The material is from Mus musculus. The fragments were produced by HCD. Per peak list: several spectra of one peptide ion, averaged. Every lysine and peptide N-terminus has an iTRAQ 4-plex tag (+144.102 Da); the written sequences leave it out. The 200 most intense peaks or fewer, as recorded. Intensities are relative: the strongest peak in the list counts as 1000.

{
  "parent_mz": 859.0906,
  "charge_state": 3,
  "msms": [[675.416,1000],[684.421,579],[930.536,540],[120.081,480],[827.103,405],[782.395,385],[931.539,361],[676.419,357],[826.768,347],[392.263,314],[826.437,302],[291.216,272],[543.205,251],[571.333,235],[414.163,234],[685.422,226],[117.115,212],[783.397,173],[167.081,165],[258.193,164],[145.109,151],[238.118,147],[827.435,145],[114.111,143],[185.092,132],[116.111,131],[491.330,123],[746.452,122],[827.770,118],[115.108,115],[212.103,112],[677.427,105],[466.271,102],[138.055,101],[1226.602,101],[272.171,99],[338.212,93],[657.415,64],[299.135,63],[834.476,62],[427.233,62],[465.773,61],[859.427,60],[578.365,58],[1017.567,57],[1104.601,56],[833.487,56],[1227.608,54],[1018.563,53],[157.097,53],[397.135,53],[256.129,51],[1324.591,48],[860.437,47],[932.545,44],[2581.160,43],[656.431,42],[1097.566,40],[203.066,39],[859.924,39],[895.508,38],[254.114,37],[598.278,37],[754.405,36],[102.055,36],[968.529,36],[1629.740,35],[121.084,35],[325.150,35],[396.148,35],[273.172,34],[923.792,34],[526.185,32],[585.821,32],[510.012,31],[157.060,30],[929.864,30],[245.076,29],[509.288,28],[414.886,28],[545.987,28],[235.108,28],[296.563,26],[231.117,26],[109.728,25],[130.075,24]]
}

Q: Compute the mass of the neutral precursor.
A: That works out to 2574.250 Da: (m/z − 1.00728) × 3.

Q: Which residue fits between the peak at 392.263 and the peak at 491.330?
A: A difference of 99.067 is observed; it matches valine (V), residue mass 99.068.

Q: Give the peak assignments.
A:
ion	m/z
immonium E	102.055
reporter	114.111
reporter	115.108
reporter	116.111
reporter	117.115
immonium F	120.081
immonium F 13C	121.084
whole tag	145.109
internal-SP-CO	157.097
internal-SP-H2O	167.081
internal-SP	185.092
internal-SD	203.066
internal-PN	212.103
internal-FS	235.108
internal-PSA-H2O	238.118
internal-DE	245.076
internal-PSA	256.129
b1	258.193
y1	291.216
internal-PNS	299.135
y5²⁺	338.212
y2	392.263
internal-PNSD	414.163
y8²⁺	465.773
y3	491.330
y9²⁺	509.288
internal-PNSDE	543.205
b4-H3PO4	571.333
y4	578.365
y5	675.416
y5 13C	676.419
y5 13C2	677.427
b5-H3PO4	684.421
b5-H3PO4 13C	685.422
y6	746.452
a5	754.405
b5	782.395
b5 13C	783.397
prec-H3PO4³⁺	826.437
prec-H3PO4³⁺ 13C	826.768
prec-H3PO4³⁺ 13C2	827.103
prec-H3PO4³⁺ 13C3	827.435
y7	833.487
b7-H3PO4	895.508
y8	930.536
y8 13C	931.539
y8 13C2	932.545
y9	1017.567
y9 13C	1018.563
b9-H3PO4	1097.566
y10	1104.601
b10-H3PO4	1226.602
b10-H3PO4 13C	1227.608
b10	1324.591

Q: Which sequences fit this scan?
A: IPS[Phospho]FLPNSDEFSSPSAPSVTK [0.99]